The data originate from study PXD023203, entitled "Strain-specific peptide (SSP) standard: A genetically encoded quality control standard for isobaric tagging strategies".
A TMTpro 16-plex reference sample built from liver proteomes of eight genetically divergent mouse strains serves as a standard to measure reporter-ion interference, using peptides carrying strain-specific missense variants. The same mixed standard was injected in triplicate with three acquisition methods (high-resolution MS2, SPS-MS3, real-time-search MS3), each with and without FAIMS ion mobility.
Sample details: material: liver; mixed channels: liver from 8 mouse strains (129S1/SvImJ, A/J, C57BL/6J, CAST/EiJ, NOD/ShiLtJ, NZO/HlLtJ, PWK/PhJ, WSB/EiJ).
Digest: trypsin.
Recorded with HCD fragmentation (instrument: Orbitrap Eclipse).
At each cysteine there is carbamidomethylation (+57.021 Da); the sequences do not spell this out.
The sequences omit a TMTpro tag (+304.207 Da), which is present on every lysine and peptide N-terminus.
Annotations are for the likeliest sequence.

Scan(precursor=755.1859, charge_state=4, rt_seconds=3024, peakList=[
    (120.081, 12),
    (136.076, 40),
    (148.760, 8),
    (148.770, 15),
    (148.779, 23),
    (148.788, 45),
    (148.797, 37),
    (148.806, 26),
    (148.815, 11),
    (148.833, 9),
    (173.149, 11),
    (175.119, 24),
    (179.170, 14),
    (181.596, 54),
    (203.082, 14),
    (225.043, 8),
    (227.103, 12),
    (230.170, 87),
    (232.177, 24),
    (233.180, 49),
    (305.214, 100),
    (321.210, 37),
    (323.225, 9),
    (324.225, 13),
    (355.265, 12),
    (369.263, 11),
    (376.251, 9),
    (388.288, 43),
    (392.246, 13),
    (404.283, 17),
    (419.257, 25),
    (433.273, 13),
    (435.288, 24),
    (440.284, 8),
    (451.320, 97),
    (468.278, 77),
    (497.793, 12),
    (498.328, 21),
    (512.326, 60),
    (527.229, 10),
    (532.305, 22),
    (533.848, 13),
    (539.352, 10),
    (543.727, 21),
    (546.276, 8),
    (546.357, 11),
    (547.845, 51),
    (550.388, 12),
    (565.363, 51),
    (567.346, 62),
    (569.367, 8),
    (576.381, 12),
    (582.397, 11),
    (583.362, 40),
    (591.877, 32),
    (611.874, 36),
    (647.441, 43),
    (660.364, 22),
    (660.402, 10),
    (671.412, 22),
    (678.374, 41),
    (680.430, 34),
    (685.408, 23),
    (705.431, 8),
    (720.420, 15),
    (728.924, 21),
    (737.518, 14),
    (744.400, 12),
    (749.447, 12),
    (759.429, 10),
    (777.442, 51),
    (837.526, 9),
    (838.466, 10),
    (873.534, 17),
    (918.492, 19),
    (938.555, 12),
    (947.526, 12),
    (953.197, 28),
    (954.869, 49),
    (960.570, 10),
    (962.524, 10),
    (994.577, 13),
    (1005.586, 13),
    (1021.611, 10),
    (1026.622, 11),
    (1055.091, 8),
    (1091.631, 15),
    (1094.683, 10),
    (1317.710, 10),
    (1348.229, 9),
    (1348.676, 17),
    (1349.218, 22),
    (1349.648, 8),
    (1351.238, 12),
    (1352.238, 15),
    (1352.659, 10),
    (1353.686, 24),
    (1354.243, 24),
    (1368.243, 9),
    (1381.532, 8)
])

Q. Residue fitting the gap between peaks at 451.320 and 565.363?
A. The interval measures 114.043 and matches asparagine (N), residue mass 114.043.

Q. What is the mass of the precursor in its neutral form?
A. That works out to 3016.714 Da: (m/z − 1.00728) × 4.

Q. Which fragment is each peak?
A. 451.32 = y1 +K, 565.36 = y2 +N, 591.88 = y5^2+ +ANK, 962.52 = y12^2+, 737.52 = b1 +K, 369.26 = b1^2+, 512.33 = b4^2+ +TGQ, 1094.68 = b5 +A, 547.85 = b5^2+, 583.36 = b6^2+ +A, 611.87 = b7^2+ +G, 685.41 = b8^2+ +F, 728.92 = b9^2+ +S, 918.49 = b12^2+ +YTD, 120.08 = immonium F, 136.08 = immonium Y, 305.21 = whole tag

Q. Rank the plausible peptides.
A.
1. KTGQAAGFSYTDANKNK [0.99]

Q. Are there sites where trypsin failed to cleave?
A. Count: 2. Location: after K1 and K15.